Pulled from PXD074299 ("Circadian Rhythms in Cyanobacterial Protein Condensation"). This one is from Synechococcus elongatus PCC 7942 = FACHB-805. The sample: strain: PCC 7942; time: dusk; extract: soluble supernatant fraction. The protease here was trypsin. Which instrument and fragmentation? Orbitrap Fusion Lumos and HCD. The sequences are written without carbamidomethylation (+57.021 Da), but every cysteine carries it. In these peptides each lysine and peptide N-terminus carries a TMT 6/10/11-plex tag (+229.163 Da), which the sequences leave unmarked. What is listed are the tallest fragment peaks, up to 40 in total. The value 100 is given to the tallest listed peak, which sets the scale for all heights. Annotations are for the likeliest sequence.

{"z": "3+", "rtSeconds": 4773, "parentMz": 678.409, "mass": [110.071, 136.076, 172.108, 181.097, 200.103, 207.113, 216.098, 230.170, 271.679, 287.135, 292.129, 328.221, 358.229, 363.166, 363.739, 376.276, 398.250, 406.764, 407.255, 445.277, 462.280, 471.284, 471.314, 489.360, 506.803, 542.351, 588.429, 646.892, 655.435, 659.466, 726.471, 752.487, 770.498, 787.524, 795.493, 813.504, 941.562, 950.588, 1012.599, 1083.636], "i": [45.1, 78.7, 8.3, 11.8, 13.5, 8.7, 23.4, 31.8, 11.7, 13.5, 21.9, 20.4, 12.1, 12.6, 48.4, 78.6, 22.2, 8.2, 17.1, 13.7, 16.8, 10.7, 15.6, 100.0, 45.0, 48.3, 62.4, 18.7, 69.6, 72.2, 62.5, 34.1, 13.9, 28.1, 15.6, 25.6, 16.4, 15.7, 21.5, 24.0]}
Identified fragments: 136.076 -> Y immonium, 172.108 -> int. QA-CO, 200.103 -> int. QA, 216.098 -> int. SQ, 230.170 -> cleaved tag, 287.135 -> int. ASQ, 292.129 -> int. YQ, 358.229 -> b(1), 363.166 -> int. AYQ, 376.276 -> y(1), 471.314 -> b(2), 489.360 -> y(2), 542.351 -> b(3), 588.429 -> y(3), 655.435 -> b(4), 659.466 -> y(4), 726.471 -> b(5), 770.498 -> y(5)-NH3, 787.524 -> y(5), 795.493 -> b(6)-H2O, 813.504 -> b(6), 941.562 -> b(7), 950.588 -> y(6), 1012.599 -> b(8), 1083.636 -> b(9)
Candidate sequences:
#1 QIALASQAAYQAVLK	0.99
Modifications: only the fixed ones
Molecular formula: C87[13C]8H159N21[15N]2O25
Monoisotopic mass: 2032.2087 Da
Matched intensity: 73%